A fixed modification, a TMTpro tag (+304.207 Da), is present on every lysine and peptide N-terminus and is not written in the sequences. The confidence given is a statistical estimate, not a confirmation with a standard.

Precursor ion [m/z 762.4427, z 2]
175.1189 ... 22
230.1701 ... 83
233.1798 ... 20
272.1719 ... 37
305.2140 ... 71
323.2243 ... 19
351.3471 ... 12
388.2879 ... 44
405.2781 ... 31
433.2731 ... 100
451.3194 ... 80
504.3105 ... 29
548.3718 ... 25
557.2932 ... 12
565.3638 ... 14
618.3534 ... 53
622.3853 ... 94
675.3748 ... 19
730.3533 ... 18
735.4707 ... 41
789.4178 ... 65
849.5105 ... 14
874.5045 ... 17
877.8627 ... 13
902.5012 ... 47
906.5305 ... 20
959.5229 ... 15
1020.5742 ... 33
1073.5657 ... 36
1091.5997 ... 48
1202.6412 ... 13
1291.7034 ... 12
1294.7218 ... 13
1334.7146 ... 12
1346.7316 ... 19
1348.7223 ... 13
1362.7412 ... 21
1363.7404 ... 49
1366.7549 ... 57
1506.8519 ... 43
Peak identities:
| m/z | ion |
|---|---|
| 305.21 | intact tag |
| 405.28 | a1 |
| 433.27 | b1 |
| 451.32 | y1 |
| 504.31 | b2 |
| 565.36 | y2 |
| 618.35 | b3 |
| 622.39 | y3 |
| 675.37 | b4 |
| 735.47 | y4 |
| 789.42 | b5 |
| 849.51 | y5 |
| 874.50 | a6 |
| 902.50 | b6 |
| 906.53 | y6 |
| 959.52 | b7 |
| 1020.57 | y7 |
| 1073.57 | b8 |
Peptide call: QANGNLGNK, probability 99%
Molecular formula: C52[13C]14H112N16[15N]4O20
Calculated mass: 1522.8713 Da
Mass error: -0.3 ppm
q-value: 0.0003
Source protein: Ankyrin-1 (Ank1, Q02357)
Location: 654-662
Organism: Mus musculus
Observed mass: 1522.871 Da
Residues the ladder does not order: none

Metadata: The sample was taken from Mus musculus. Sample conditions: strain: C57BL/6J; genotype: wild type; mixed in run: ages 6, 15, 24 and 30 months. Digestion enzyme: trypsin. For these measurements the instrument was Orbitrap Fusion Lumos.